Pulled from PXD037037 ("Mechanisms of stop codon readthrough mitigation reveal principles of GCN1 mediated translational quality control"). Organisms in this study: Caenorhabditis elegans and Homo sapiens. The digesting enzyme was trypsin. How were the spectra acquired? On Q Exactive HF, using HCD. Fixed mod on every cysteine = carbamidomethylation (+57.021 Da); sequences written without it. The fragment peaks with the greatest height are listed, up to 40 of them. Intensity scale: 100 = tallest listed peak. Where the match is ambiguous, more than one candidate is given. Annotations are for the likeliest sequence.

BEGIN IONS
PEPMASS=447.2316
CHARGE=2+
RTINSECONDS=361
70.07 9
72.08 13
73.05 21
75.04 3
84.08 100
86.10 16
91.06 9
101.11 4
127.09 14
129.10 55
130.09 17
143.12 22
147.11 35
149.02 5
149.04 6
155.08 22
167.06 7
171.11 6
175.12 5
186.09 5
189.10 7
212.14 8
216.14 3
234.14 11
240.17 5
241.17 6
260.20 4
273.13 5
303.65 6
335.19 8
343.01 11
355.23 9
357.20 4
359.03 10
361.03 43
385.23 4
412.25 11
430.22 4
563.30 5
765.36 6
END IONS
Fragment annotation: 147.11 (y(1)), 234.14 (y(2)), 335.19 (y(3)), 563.30 (y(5)), 765.36 (y(7)), 216.14 (b(2)), 129.10 (y(1)-H2O), 130.09 (y(1)-NH3), 101.11 (a(1)), 84.08 (immonium K-NH3), 86.10 (immonium L/I)
Ranked matches:
1. KSDLDTSK [firm, 99%]
Modified residues: none
Elemental formula: C36H64N10O16
Precursor error: -1.7 ppm
Backbone bonds with an ion: 6 of 7
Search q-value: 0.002
Protein: Solute carrier family 12 member 2 (SLC12A2, P55011)
Neutral mass: 892.449 Da
Residues whose order the peaks leave open: L4-D5